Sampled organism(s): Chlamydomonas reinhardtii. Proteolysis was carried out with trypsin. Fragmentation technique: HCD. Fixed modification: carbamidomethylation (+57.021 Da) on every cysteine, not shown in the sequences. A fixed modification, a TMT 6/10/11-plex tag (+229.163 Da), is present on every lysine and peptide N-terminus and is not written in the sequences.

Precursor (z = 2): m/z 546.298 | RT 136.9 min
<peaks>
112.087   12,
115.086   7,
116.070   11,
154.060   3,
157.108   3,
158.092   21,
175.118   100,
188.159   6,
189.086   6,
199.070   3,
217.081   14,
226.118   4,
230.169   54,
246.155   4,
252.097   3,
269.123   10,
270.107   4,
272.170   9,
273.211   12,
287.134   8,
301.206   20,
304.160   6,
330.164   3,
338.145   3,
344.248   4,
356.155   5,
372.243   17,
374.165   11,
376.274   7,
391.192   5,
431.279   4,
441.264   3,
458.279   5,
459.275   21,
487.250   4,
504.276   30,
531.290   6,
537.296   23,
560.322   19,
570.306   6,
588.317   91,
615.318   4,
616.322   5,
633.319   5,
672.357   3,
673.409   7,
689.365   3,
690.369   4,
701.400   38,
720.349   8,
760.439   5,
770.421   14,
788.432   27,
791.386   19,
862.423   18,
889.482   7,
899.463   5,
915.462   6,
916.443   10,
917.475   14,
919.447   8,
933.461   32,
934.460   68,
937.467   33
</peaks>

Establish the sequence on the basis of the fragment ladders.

Precursor m/z 546.298 at 2+ works out to 1090.581 Da neutral mass.

In the y series, reading runs from the C-terminus and begins at water plus a proton (19.018):
y1 175.118: +156.100 = R
y2 304.160: +129.042 = E
y3 391.192: +87.032 = S
y4 504.276: +113.084 = L/I
y5 633.319: +129.043 = E
y6 720.349: +87.030 = S
y7 791.386: +71.037 = A
How far from the last y ion to MH+? 300.20 = A with the terminal +229.16

Start at 1.007 (a proton) and follow the b series from the N-terminus:
b1 301.206: +300.199 = A with the terminal +229.16
b2 372.243: +71.037 = A
b3 459.275: +87.032 = S
b4 588.317: +129.042 = E
b5 701.400: +113.083 = L/I
b6 788.432: +87.032 = S
b7 917.475: +129.043 = E
The last b ion falls 156.10 short of MH+ minus water, which corresponds to R

The matched peptide reads AASELSER and has a calculated mass of 1090.582 Da. Note that the steps do not separate L from I.

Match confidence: 99%
Identified fragments:
175.118	y(1)
588.317	b(4)
230.169	whole tag
701.400	b(5)
504.276	y(4)
788.432	b(6)
537.296	precursor-H2O++
158.092	y(1)-NH3
459.275	b(3)
301.206	b(1)
791.386	y(7)
560.322	a(4)
372.243	b(2)
217.081	internal SE
770.421	b(6)-H2O
917.475	b(7)
273.211	a(1)
112.087	imm. R-NH3
374.165	y(3)-NH3
720.349	y(6)
287.134	y(2)-NH3
673.409	a(5)
889.482	a(7)
304.160	y(2)
189.086	internal SE-CO
570.306	b(4)-H2O
899.463	b(7)-H2O
760.439	a(6)
391.192	y(3)
633.319	y(5)
344.248	a(2)
487.250	y(4)-NH3
431.279	a(3)
199.070	internal SE-H2O
330.164	internal SEL
157.108	y(1)-H2O
441.264	b(3)-H2O